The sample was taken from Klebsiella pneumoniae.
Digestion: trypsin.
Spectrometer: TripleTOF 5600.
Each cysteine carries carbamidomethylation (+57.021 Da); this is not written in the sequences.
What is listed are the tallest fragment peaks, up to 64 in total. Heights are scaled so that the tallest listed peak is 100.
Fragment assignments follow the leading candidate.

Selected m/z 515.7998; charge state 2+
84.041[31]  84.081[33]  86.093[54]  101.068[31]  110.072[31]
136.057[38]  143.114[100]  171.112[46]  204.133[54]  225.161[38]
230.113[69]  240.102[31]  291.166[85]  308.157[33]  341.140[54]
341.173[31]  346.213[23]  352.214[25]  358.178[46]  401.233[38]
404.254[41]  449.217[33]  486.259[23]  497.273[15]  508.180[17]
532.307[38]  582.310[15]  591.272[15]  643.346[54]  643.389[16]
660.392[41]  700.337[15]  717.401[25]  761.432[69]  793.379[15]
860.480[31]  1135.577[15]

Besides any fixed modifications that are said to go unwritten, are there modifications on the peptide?
Nope.

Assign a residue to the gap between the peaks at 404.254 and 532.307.
With a residue mass of 128.059, glutamine (Q) matches the gap of 128.053.

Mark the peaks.
Imm-K-NH3	84.081
b2	171.112
y2	204.133
y3	291.166
y4	404.254
y5	532.307
y6-NH3	643.346
y8	860.480

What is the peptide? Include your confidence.
GLVTQQLSGK, 0.99

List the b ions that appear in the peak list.
b2.